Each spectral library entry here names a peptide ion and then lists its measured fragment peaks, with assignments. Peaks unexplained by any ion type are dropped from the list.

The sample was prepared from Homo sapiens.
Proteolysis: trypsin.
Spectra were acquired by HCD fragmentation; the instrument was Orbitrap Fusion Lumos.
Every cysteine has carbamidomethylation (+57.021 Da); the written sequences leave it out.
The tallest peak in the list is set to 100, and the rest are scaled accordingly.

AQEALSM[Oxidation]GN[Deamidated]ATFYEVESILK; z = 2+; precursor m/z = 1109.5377
183.077 47 b2-NH3
200.104 82 b2
201.088 15 internal EA
201.125 9 internal LS
258.110 15 internal QE
260.198 26 y2
293.115 10 internal YE
311.137 11 b3-H2O
312.121 29 b3-NH3
329.148 100 b3
383.158 23 b4-NH3
400.185 63 b4
407.124 9 internal SM[Oxidation]GN[Deamidated]
460.315 34 y4
485.275 12 a5
513.269 16 b5
589.359 36 y5
688.429 30 y6
817.473 23 y7
980.535 31 y8
1127.602 31 y9
1228.649 29 y10
1299.686 29 y11
1414.720 9 y12
1471.737 54 y13
1554.774 18 y14-CH4SO
1618.780 14 y14
1641.803 47 y15-CH4SO
1705.805 36 y15
Confidence: 0.99

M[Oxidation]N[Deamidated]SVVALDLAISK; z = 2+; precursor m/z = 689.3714
129.103 17 y1-H2O
147.113 16 y1
234.146 56 y2
263.071 16 b2
286.105 16 b3-CH4SO
300.156 21 internal ALD
332.093 29 b3-H2O
347.231 29 y3
350.103 30 b3
413.242 20 internal ALDL
418.268 26 y4
431.163 21 b4-H2O
531.353 27 y5
646.376 25 y6
759.464 36 y7
830.502 100 y8
847.391 11 b8
929.571 81 y9
1028.637 31 y10
1115.668 19 y11
1230.699 12 y12
Confidence: 0.99